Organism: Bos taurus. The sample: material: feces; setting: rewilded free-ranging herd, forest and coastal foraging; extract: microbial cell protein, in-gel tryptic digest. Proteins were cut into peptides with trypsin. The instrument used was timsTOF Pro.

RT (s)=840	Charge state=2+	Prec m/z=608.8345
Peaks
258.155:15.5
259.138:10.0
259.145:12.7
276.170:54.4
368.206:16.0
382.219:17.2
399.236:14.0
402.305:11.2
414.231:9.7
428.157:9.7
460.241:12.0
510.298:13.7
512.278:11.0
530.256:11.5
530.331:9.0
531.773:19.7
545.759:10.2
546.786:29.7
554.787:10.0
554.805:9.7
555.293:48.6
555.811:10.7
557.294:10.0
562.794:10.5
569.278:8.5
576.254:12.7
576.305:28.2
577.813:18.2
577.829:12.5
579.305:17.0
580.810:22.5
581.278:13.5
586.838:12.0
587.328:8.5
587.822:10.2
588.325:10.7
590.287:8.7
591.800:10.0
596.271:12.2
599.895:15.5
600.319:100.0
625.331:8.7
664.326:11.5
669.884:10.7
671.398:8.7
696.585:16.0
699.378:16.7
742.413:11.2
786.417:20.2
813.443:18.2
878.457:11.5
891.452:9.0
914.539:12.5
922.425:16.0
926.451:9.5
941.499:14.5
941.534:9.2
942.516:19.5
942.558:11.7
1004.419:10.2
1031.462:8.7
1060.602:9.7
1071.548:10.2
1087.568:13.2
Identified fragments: a2 258.155, b3 399.236, y5 588.325, p-NH3++ 600.319, b6 742.413, b7 813.443, b8 941.499
Top hit: RQ[Deamidated]LETLAQEK (confidence 0.50) / something unlisted (confidence 0.50)
Measured neutral mass: 1215.654 Da